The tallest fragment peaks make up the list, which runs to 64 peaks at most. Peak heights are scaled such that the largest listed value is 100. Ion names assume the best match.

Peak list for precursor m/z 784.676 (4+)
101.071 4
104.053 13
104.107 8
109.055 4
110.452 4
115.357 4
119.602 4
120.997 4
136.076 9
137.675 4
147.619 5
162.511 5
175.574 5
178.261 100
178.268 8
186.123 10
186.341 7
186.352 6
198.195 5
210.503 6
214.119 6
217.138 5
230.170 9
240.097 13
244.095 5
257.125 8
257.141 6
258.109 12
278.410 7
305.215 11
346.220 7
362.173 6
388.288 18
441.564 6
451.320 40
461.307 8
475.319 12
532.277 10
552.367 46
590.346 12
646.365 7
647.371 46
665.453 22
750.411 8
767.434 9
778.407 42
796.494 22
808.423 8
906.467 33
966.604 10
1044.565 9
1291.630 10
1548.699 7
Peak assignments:
451.320 y1
552.367 y2
665.453 y3
796.494 y4
966.604 y6
475.319 b2
590.346 b3
647.371 b4
778.407 b5
906.467 b6
1291.630 b10
750.411 a5
240.097 internal QE-H2O
257.125 internal QQ
258.109 internal QE
362.173 internal PYT
532.277 internal PYTGI
101.071 immonium Q
104.053 immonium M
136.076 immonium Y
305.215 whole tag
Candidates:
1. (tmtpro)-AVDGMQQEGAPYTGILYAGIMLTK(tmtpro) (fairly confident, 90%)
Modified residues: a TMTpro tag on the N-terminus and a TMTpro tag on K24
Matched intensity: 56%
Taxon: Mus musculus
Neutral mass: 3134.675 Da
Order taken from the database: A1-V2, Q7-A10, P11-A18, G19-I20

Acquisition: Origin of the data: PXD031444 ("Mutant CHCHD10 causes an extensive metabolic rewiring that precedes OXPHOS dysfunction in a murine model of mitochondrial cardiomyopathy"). organism=Mus musculus. Conditions of this sample: material: heart. Enzyme used for proteolysis: trypsin. Fragmentation was carried out by HCD, with Orbitrap Fusion Lumos as the instrument.